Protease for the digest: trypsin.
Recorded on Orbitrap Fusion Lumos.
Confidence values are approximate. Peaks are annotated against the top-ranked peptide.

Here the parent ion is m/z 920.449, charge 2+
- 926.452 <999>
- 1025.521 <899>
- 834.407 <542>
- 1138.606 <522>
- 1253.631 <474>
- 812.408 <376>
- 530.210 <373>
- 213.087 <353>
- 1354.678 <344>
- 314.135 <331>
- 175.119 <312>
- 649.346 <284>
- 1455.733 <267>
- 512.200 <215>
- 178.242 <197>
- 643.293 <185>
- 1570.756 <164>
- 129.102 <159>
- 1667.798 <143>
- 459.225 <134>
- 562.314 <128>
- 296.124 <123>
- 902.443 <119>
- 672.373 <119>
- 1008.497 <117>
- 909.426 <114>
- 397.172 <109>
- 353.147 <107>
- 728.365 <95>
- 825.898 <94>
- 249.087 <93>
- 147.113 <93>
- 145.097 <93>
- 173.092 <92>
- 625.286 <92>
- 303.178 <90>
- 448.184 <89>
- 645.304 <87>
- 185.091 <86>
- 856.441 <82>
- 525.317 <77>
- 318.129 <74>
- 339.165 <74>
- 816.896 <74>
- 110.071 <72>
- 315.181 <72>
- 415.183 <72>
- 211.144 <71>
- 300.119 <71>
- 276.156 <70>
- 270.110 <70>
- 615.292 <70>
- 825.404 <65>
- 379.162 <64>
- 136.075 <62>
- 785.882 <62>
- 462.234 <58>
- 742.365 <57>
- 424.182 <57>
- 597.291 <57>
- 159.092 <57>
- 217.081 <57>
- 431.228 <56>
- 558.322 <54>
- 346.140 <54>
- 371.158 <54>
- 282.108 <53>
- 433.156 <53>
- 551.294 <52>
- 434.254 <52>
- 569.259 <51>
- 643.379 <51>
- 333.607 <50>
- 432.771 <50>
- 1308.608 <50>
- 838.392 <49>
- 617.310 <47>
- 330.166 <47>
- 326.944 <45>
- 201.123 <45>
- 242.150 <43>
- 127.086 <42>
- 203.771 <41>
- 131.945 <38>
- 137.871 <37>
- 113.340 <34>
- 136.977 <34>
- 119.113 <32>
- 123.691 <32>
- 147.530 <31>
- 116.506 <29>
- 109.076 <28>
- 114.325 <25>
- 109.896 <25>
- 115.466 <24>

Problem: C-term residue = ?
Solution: Arginine, symbol R.

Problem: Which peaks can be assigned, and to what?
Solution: 175.12 is y1 +R, 434.25 is y3 +MK, 562.31 is y5 +GA, 649.35 is y6 +S, 812.41 is y7 +Y, 926.45 is y8 +N, 1025.52 is y9 +V, 1138.61 is y10 +L, 1253.63 is y11 +D, 1354.68 is y12 +T, 1455.73 is y13 +T, 728.37 is y13^2, 1570.76 is y14 +D, 785.88 is y14^2, 1667.80 is y15 +P, 834.41 is y15^2, 173.09 is b2 +AT, 909.43 is y8-NH3, 1008.50 is y9-NH3, 825.40 is y15-H2O^2, 825.90 is y15-NH3^2, 569.26 is b6-H2O, 145.10 is a2, 242.15 is a3, 185.09 is int(PD-CO), 213.09 is int(PD), 217.08 is int(DT), 296.12 is int(TPD-H2O), 300.12 is int(DTT-H2O), 314.14 is int(TPD), 318.13 is int(DTT), 330.17 is int(TDL), 379.16 is int(YSGA), 415.18 is int(TPDT), 433.16 is int(DTTD), 530.21 is int(PDTTD), 643.29 is int(PDTTDL), 136.08 is imm(Y)

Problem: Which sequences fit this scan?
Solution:
1) ATPDTTDLVNYSGAMKR	0.99

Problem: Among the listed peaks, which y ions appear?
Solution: y1, y3, y5, y6, y7, y8, y9, y10, y11, y12, y13, y14 and y15.

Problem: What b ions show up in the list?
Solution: b2.

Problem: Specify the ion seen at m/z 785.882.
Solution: Ion: y14^2. m/z: 785.882. Corresponds to the last 14 residues (DTTDLVNYSGAMKR), charge 2+.

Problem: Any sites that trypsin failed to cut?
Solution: Missed sites: 1, after K16.